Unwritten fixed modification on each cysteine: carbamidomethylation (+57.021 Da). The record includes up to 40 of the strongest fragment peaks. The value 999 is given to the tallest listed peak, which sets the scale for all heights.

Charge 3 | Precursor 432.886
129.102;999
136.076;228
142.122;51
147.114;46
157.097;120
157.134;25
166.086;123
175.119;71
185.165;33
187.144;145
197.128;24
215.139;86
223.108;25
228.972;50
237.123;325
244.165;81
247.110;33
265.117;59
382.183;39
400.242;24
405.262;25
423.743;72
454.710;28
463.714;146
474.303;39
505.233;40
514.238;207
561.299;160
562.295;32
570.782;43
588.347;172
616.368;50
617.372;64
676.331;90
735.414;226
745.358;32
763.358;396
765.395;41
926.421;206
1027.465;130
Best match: GVITYSDEREK (confidence 99%)
Calculated monoisotopic mass: 1295.6357 Da
Explained intensity: 74%
Bond coverage: 7 of 10
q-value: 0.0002
Annotation:
- 129.10: a2
- 763.36: y6
- 237.12: internal TY-CO
- 136.08: imm. Y
- 514.24: y8++
- 926.42: y7
- 561.30: y4
- 463.71: y7++
- 187.14: internal IT-CO
- 1027.47: y8
- 157.10: b2
- 676.33: y5
- 215.14: internal IT
- 265.12: internal TY
- 147.11: y1
- 570.78: y9++
- 505.23: y8-H2O++
- 382.18: y6++
- 454.71: y7-H2O++
- 197.13: internal IT-H2O

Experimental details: Experimental condition: organism: Metallosphaera javensis and Candidatus Micrarchaeota ARM-1; material: whole cells; treatment: co-culture with symbiont ARM-1. Digestion of the proteins employed trypsin. The mass spectrometer used was Orbitrap Exploris 480, with HCD as the fragmentation method.